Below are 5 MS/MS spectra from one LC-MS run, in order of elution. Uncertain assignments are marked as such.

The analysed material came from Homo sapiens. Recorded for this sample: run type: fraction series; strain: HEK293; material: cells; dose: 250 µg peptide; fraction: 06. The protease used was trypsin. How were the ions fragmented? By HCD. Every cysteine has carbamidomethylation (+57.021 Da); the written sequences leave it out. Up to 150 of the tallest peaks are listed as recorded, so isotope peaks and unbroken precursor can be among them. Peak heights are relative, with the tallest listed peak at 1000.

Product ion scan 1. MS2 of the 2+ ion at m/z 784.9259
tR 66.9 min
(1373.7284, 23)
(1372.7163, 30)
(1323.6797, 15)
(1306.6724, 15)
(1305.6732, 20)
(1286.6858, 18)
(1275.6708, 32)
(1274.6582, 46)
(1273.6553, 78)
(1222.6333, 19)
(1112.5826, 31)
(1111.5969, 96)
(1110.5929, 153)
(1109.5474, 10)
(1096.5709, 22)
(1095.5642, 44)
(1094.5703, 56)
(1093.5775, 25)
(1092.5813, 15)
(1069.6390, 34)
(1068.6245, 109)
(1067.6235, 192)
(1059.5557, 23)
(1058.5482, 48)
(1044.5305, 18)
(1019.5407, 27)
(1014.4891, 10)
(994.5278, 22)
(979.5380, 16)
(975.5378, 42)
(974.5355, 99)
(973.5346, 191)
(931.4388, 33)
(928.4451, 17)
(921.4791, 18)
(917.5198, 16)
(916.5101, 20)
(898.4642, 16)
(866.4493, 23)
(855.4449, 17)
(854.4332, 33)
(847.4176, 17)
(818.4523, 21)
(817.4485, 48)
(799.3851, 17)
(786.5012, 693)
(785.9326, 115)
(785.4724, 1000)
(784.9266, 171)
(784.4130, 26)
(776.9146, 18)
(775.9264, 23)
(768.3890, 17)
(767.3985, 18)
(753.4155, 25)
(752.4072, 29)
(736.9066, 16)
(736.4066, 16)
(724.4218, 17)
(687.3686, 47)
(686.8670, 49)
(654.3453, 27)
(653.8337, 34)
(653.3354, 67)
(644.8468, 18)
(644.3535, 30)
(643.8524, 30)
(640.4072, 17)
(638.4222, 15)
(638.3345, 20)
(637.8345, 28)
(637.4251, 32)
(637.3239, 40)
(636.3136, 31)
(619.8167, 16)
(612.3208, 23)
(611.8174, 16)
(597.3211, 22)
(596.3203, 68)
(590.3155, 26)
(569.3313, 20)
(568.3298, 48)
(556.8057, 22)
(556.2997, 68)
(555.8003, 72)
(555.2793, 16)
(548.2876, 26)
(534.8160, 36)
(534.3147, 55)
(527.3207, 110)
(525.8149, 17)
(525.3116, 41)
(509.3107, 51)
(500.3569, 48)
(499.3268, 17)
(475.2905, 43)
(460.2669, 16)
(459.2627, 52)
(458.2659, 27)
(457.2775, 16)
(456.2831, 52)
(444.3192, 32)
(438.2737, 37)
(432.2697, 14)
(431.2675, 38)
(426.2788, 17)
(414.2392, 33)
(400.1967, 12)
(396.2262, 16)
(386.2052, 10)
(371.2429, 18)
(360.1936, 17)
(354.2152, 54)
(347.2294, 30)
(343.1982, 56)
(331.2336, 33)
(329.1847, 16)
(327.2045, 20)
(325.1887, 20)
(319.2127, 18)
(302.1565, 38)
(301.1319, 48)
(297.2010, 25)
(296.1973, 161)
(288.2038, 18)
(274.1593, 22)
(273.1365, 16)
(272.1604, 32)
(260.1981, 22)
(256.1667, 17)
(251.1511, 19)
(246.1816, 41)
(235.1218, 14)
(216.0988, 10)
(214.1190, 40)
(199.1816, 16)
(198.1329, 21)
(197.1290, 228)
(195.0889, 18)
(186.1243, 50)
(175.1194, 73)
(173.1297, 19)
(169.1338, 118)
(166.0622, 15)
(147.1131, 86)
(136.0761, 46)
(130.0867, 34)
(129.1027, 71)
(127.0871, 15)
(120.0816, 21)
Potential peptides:
1) PVVYHGVNLDQTVK (prob. 99%)
Chemical formula: C71H113N19O21
Calculated monoisotopic mass: 1567.8358 Da
Cleavages seen: 13 of 13
Observed mass: 1567.837 Da
Peak labels:
- y1-H2O, 129.1027
- y1-NH3, 130.0867
- imm. Y, 136.0761
- y1, 147.1131
- a2, 169.1338
- internal-VN-CO, 186.1243
- internal-HG, 195.0889
- b2, 197.1290
- b2 iso1, 198.1329
- internal-VN, 214.1190
- y2, 246.1816
- internal-YH-CO, 273.1365
- b3, 296.1973
- b3 iso1, 297.2010
- internal-YH, 301.1319
- internal-VNL, 327.2045
- internal-QTV, 329.1847
- y3, 347.2294
- internal-VYH, 400.1967
- a4, 431.2675
- a4 iso1, 432.2697
- y4-H2O, 457.2775
- y4-NH3, 458.2659
- b4, 459.2627
- b4 iso1, 460.2669
- y4, 475.2905
- y10(2+), 555.8003
- y10(2+) iso1, 556.2997
- y10(2+) iso2, 556.8057
- y5, 590.3155
- b5, 596.3203
- b5 iso1, 597.3211
- b11(2+), 611.8174
- b11(2+) iso1, 612.3208
- b6, 653.3354
- y12(2+), 686.8670
- y12(2+) iso1, 687.3686
- y13(2+), 736.4066
- y13(2+) iso1, 736.9066
- b7, 752.4072
- b7 iso1, 753.4155
- prec-H2O(2+), 775.9264
- prec(2+), 784.9266
- y7, 817.4485
- y7 iso1, 818.4523
- b8, 866.4493
- y8, 916.5101
- y8 iso1, 917.5198
- y9, 973.5346
- y9 iso1, 974.5355
- y9 iso2, 975.5378
- b9, 979.5380
- y10-H2O, 1092.5813
- y10-NH3, 1093.5775
- b10, 1094.5703
- b10 iso1, 1095.5642
- b10 iso2, 1096.5709
- y10, 1110.5929
- y10 iso1, 1111.5969
- b11, 1222.6333
- y11, 1273.6553
- y11 iso1, 1274.6582
- y11 iso2, 1275.6708
- b12-H2O, 1305.6732
- b12-H2O iso1, 1306.6724
- b12, 1323.6797
- y12, 1372.7163
- y12 iso1, 1373.7284

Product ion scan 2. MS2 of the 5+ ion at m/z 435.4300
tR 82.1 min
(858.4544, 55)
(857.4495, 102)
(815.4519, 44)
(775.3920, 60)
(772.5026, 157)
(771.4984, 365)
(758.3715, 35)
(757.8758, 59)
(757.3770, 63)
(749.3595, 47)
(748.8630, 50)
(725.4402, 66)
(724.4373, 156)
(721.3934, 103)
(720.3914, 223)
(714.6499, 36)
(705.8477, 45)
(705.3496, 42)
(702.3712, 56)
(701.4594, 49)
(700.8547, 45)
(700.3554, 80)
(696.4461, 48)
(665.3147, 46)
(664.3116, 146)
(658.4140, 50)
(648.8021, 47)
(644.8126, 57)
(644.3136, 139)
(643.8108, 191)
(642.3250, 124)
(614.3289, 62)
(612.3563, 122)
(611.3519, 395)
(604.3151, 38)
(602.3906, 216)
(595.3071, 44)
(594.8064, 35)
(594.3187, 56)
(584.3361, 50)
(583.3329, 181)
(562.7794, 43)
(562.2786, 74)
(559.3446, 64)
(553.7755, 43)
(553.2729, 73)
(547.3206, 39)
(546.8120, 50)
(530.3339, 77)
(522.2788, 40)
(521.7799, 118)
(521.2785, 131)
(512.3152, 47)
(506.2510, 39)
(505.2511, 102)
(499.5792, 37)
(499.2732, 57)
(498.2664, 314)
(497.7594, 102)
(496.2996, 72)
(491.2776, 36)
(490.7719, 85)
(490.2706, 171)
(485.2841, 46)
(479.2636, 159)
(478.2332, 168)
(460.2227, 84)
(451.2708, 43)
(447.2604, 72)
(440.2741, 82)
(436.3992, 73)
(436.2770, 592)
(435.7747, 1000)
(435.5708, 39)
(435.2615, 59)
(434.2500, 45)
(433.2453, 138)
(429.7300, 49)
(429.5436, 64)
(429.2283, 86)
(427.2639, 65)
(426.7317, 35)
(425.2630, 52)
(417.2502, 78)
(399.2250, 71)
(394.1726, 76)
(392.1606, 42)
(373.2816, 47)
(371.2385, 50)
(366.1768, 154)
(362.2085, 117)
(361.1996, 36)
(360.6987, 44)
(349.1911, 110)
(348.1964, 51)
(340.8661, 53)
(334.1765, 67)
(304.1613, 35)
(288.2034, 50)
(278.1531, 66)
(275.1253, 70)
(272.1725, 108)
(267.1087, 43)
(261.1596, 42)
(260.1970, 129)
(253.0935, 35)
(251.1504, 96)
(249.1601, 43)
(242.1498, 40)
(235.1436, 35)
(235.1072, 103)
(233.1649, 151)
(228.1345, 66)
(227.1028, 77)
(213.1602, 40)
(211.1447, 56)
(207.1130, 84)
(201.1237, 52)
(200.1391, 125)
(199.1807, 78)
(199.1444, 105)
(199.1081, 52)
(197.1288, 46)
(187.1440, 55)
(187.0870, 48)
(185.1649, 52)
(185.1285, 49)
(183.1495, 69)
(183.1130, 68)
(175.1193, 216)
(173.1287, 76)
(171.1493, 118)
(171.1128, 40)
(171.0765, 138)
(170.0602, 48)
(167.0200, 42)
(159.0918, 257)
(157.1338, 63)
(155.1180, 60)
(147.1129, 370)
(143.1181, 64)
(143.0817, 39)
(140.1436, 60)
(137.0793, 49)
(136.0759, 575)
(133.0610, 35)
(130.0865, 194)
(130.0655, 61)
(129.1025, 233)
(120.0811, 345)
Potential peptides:
1) VVYALLN(+0.98)LYEHHHSAHLR (prob. 75%)
2) VVYALLNLYEHHHSAHLR isolated at M+1 (prob. 25%)
Deamidation and a 13C precursor both add about 1 Da.
Observed mass: 2172.114 Da
Peak labels (best match):
- imm. Y, 136.0759
- imm. Y iso1, 137.0793
- a2, 171.1493
- y1, 175.1193
- b2, 199.1444
- y2, 288.2034
- internal-VYA, 334.1765
- y6(2+), 360.6987
- y6(2+) iso1, 361.1996
- b3, 362.2085
- y3, 425.2630
- y7(2+), 429.2283
- y10(3+), 429.5436
- y7(2+) iso1, 429.7300
- b4, 433.2453
- b4 iso1, 434.2500
- internal-VYAL, 447.2604
- y4, 496.2996
- y8(2+), 497.7594
- y9-H2O(2+), 553.2729
- y9-H2O(2+) iso1, 553.7755
- y9(2+), 562.2786
- y9(2+) iso1, 562.7794
- y5, 583.3329
- y5 iso1, 584.3361
- y10(2+), 643.8108
- y10(2+) iso1, 644.3136
- y10(2+) iso2, 644.8126
- y11(2+), 700.3554
- y11(2+) iso1, 700.8547
- y6, 720.3914
- y6 iso1, 721.3934
- y12-H2O(2+), 748.8630
- y12-H2O(2+) iso1, 749.3595
- y7, 857.4495
- y7 iso1, 858.4544

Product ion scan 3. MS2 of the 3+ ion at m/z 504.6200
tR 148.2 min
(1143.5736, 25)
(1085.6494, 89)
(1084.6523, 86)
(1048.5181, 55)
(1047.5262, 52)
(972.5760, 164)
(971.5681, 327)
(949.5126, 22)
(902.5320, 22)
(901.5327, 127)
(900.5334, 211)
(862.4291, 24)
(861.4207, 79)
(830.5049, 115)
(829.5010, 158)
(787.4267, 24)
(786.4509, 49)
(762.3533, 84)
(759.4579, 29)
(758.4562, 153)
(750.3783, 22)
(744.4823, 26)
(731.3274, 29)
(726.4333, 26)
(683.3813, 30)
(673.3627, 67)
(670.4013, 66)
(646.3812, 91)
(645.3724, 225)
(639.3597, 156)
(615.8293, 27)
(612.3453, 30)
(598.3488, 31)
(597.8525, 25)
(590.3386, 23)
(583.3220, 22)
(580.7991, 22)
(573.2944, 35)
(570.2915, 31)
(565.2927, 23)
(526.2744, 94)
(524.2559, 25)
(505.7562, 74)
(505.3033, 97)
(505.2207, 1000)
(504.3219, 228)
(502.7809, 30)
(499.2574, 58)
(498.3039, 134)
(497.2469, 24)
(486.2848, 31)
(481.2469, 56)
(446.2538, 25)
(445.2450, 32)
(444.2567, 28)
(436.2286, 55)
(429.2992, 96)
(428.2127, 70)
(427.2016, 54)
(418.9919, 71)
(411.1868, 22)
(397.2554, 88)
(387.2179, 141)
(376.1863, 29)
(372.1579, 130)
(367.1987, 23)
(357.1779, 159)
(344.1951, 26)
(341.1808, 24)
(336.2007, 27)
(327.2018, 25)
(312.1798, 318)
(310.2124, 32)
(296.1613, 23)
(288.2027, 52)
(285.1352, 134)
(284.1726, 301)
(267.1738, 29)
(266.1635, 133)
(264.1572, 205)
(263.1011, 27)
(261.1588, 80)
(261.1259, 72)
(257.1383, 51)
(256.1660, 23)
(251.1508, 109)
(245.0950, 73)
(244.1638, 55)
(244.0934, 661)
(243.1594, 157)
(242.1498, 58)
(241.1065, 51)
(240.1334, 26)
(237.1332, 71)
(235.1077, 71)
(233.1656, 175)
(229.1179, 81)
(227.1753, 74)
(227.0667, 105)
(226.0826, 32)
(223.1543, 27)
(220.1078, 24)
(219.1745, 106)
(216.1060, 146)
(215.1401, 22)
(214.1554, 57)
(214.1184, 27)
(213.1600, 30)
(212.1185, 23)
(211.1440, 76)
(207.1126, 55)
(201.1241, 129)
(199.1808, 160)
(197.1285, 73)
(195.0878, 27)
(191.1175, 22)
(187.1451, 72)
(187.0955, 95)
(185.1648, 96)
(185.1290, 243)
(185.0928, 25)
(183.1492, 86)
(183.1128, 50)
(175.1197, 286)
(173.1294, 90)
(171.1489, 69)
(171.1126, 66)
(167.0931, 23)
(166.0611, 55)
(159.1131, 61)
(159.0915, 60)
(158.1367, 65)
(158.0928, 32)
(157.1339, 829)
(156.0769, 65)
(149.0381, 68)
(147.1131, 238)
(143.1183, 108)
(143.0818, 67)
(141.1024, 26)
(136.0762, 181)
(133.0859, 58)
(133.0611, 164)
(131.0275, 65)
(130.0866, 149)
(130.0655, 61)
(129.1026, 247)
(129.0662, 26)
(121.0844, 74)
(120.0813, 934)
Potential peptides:
1) AIN(+0.98)QIAAALFTIHK (prob. 65%)
2) AINQ(+0.98)IAAALFTIHK (prob. 20%)
The site of the modification is ambiguous.
Observed mass: 1510.838 Da
Peak labels (best match):
- imm. F, 120.0813
- imm. F iso1, 121.0844
- y1-H2O, 129.1026
- y1-NH3, 130.0866
- y1, 147.1131
- a2, 157.1339
- a2 iso1, 158.1367
- b2, 185.1290
- internal-AAA, 214.1184
- internal-IAA, 256.1660
- y2-H2O, 266.1635
- y2, 284.1726
- internal-IAAA, 327.2018
- internal-IN(+0.98)Q, 357.1779
- y3, 397.2554
- b4-NH3, 411.1868
- b4, 428.2127
- y9(2+), 486.2848
- y4, 498.3039
- y11-H2O(2+), 597.8525
- y11-NH3(2+), 598.3488
- y5, 645.3724
- y5 iso1, 646.3812
- b7, 683.3813
- y6, 758.4562
- y6 iso1, 759.4579
- y7, 829.5010
- y7 iso1, 830.5049
- y8, 900.5334
- y8 iso1, 901.5327
- y8 iso2, 902.5320
- y9, 971.5681
- y9 iso1, 972.5760
- y10, 1084.6523
- y10 iso1, 1085.6494

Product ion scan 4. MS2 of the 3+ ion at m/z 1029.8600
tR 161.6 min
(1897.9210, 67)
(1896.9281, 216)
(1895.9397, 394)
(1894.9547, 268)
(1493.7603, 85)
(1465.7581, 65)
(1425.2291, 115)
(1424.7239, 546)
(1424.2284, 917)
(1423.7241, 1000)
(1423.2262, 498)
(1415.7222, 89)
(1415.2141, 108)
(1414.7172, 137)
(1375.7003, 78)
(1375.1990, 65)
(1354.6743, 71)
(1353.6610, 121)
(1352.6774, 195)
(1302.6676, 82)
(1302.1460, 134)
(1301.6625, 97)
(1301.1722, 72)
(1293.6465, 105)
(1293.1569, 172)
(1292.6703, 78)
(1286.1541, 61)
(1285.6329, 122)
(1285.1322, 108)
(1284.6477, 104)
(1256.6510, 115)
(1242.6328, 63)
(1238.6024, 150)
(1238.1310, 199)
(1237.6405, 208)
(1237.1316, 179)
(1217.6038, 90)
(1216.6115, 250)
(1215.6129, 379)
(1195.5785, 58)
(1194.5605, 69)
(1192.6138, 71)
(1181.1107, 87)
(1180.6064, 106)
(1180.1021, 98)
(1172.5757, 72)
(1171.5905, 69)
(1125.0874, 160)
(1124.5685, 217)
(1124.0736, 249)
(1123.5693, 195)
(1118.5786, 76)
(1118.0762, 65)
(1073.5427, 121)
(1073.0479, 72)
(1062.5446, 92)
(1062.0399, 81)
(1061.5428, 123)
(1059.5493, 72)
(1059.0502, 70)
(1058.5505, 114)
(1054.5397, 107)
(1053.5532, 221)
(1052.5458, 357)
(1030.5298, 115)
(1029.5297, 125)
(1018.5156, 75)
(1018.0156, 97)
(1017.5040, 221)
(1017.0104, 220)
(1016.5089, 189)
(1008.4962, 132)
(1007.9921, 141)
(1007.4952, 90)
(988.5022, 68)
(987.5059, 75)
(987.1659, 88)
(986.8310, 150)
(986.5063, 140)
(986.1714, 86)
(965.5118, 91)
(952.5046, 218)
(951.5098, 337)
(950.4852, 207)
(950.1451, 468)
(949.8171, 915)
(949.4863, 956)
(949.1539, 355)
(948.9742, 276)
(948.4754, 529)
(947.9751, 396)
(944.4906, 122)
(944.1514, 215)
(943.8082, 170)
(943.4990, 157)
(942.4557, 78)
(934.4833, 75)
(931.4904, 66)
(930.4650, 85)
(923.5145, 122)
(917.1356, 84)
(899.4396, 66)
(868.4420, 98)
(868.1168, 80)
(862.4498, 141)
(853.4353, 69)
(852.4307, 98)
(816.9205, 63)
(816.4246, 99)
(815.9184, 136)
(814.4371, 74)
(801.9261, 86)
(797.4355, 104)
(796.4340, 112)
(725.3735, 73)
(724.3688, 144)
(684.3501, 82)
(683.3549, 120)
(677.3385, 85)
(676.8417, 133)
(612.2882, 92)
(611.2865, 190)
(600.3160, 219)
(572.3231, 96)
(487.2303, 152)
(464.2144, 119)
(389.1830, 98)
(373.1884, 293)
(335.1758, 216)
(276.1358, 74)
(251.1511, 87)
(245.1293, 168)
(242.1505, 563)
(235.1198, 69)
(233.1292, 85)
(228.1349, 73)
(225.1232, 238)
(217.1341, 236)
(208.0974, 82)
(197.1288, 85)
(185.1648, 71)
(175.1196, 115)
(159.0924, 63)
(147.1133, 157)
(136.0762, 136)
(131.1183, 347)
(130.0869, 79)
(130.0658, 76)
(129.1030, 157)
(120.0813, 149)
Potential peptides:
1) IQPFQNLTLHPASSSLHYSLQLFEGMK isolated at M+1 (prob. 90%)
Chemical formula: C141H216N36O40S
Calculated monoisotopic mass: 3085.5695 Da
Cleavages seen: 20 of 26
Observed mass: 3086.558 Da (M+1 peak)
Peak labels:
- imm. F, 120.0813
- y1-H2O, 129.1030
- y1-NH3, 130.0869
- imm. Y, 136.0762
- y1, 147.1133
- internal-PF-CO, 217.1341
- b2-NH3, 225.1232
- internal-NL, 228.1349
- internal-HP, 235.1198
- b2, 242.1505
- internal-PF, 245.1293
- internal-LH, 251.1511
- internal-FQ, 276.1358
- y3, 335.1758
- internal-QPF, 373.1884
- y4, 464.2144
- internal-PFQN, 487.2303
- internal-PFQNL, 600.3160
- y5, 611.2865
- y5 iso1, 612.2882
- y11(2+), 676.8417
- y11(2+) iso1, 677.3385
- y6, 724.3688
- y6 iso1, 725.3735
- y7, 852.4307
- y7 iso1, 853.4353
- y16(2+), 899.4396
- y17(2+), 947.9751
- y17(2+) iso1, 948.4754
- y17(2+) iso2, 948.9742
- y25(3+), 949.1539
- y25(3+) iso1, 949.4863
- y25(3+) iso2, 949.8171
- y25(3+) iso3, 950.1451
- y8, 965.5118
- y18-H2O(2+), 1007.4952
- y18-NH3(2+), 1007.9921
- y18-NH3(2+) iso1, 1008.4962
- y18(2+), 1016.5089
- y18(2+) iso1, 1017.0104
- y18(2+) iso2, 1017.5040
- prec(3+), 1029.5297
- y9, 1052.5458
- y9 iso1, 1053.5532
- b19(2+), 1061.5428
- b19(2+) iso1, 1062.0399
- b19(2+) iso2, 1062.5446
- y19(2+), 1073.0479
- y19(2+) iso1, 1073.5427
- b20(2+), 1118.0762
- b20(2+) iso1, 1118.5786
- y20(2+), 1123.5693
- y20(2+) iso1, 1124.0736
- y20(2+) iso2, 1124.5685
- y21-NH3(2+), 1171.5905
- y21(2+), 1180.1021
- y21(2+) iso1, 1180.6064
- y21(2+) iso2, 1181.1107
- y10, 1215.6129
- y10 iso1, 1216.6115
- y22(2+), 1237.1316
- y22(2+) iso1, 1237.6405
- y23(2+), 1301.1722
- y11, 1352.6774
- y25-NH3(2+), 1414.7172
- y25-NH3(2+) iso1, 1415.2141
- y25-NH3(2+) iso2, 1415.7222
- y25(2+), 1423.2262
- y25(2+) iso1, 1423.7241
- y25(2+) iso2, 1424.2284
- y25(2+) iso3, 1424.7239
- y12, 1465.7581
- y17, 1894.9547

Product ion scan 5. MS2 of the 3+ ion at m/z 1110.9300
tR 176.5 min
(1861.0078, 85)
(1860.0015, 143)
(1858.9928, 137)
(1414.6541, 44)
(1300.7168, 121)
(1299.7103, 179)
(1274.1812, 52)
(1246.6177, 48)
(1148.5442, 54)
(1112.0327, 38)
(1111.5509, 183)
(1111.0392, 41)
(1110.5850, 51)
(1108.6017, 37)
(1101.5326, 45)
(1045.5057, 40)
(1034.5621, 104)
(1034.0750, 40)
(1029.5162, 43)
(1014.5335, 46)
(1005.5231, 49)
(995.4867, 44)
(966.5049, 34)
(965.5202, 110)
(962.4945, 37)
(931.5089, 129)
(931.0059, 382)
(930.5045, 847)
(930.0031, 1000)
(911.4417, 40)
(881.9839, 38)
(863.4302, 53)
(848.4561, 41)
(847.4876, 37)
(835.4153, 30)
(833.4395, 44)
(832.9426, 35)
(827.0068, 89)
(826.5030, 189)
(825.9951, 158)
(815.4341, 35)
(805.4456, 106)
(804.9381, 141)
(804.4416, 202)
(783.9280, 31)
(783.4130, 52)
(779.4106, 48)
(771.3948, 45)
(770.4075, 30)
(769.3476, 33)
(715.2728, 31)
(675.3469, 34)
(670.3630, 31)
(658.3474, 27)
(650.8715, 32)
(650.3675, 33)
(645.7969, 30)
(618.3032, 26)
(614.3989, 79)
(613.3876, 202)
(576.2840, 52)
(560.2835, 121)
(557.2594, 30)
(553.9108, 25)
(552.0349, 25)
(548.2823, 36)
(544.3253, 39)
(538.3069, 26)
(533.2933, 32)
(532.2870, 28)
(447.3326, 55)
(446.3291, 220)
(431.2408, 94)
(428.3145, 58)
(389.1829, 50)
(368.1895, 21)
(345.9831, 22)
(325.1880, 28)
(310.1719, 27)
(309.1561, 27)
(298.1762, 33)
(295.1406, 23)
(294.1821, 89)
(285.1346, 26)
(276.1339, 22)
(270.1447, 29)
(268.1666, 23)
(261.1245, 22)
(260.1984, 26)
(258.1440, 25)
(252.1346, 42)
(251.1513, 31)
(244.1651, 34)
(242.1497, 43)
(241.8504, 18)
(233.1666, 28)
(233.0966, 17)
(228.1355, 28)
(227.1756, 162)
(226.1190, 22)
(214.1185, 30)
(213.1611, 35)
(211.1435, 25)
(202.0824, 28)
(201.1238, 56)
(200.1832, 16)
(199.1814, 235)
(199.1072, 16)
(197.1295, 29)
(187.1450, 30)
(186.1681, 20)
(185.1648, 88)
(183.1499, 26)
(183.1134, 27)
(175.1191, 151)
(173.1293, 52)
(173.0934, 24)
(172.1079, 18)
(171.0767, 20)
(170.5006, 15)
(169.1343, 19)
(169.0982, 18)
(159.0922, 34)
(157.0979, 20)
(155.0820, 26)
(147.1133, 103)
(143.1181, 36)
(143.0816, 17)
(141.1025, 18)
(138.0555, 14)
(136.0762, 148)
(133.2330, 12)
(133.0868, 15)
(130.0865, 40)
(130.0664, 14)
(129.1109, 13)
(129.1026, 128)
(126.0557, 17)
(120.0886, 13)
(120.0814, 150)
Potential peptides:
1) LLSSGPDLTLQFQAPPGPPNPGLGQGFVLHFK isolated at M+1 (prob. 90%)
Chemical formula: C156H237N39O42
Calculated monoisotopic mass: 3328.7608 Da
Cleavages seen: 12 of 31
Observed mass: 3329.768 Da (M+1 peak)
Peak labels:
- imm. F, 120.0814
- y1-H2O, 129.1026
- y1-NH3, 130.0865
- internal-AP-CO, 141.1025
- y1, 147.1133
- internal-GP, 155.0820
- internal-AP, 169.0982
- internal-LS-CO, 173.1293
- internal-LS-H2O, 183.1134
- internal-VL-CO, 185.1648
- internal-VL-CO iso1, 186.1681
- a2, 199.1814
- a2 iso1, 200.1832
- internal-LS, 201.1238
- internal-VL, 213.1611
- b2, 227.1756
- internal-GLG, 228.1355
- internal-LQ, 242.1497
- internal-LH, 251.1513
- internal-PPG, 252.1346
- internal-PGL, 268.1666
- internal-QF, 276.1339
- internal-HF, 285.1346
- y2, 294.1821
- internal-PPN, 309.1561
- internal-PGLG, 325.1880
- y3, 431.2408
- y4, 544.3253
- internal-PPGPPN, 560.2835
- y12(2+), 650.3675
- y12(2+) iso1, 650.8715
- y15(2+), 804.4416
- y15(2+) iso1, 804.9381
- y15(2+) iso2, 805.4456
- y16(2+), 832.9426
- y16(2+) iso1, 833.4395
- y7, 847.4876
- y18(2+), 930.0031
- y18(2+) iso1, 930.5045
- y18(2+) iso2, 931.0059
- y18(2+) iso3, 931.5089
- y19(2+), 965.5202
- b11-NH3, 1108.6017
- y24(2+), 1274.1812
- y12, 1299.7103
- y12 iso1, 1300.7168
- y18, 1858.9928
- y18 iso1, 1860.0015
- y18 iso2, 1861.0078